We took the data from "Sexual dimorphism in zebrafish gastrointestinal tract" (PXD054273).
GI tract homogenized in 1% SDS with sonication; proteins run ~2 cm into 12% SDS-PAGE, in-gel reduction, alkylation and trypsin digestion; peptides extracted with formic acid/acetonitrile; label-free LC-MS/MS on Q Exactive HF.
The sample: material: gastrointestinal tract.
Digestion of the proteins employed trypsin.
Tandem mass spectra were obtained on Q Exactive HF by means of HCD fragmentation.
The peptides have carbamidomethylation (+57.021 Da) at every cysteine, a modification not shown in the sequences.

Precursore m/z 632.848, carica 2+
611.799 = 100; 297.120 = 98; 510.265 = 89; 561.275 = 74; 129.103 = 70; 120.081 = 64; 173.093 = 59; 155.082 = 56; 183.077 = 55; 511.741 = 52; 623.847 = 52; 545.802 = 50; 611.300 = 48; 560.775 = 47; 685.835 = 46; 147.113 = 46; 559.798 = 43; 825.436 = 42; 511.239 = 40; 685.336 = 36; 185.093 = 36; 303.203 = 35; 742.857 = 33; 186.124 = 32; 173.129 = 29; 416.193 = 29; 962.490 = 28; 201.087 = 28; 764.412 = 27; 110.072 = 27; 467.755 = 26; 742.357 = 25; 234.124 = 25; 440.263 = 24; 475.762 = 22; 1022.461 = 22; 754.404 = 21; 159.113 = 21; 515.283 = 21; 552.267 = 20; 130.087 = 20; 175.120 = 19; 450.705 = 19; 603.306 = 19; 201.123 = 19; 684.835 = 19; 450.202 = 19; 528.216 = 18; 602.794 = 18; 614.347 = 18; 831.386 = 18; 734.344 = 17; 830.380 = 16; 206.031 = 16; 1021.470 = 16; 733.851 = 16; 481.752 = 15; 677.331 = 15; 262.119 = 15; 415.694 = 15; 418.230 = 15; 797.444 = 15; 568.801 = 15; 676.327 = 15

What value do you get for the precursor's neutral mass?
From (m/z − 1.00728) × 2 we get 1263.681 Da.

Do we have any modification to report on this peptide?
Modifications to report: none.

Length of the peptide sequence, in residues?
11 residues long.

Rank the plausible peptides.
RPYSIHAHGVK (confidence 0.98)

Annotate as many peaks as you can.
147.113 → y1+
303.203 → y3+
440.263 → y4+
754.404 → b6+
825.436 → b7+
962.490 → b8+
481.752 → b8++
510.265 → b9++
559.798 → b10++
129.103 → y1-H2O+
130.087 → y1-NH3+
797.444 → a7+
623.847 → p-H2O++
110.072 → imm H

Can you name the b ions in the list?
b6, b7, b8, b9 and b10.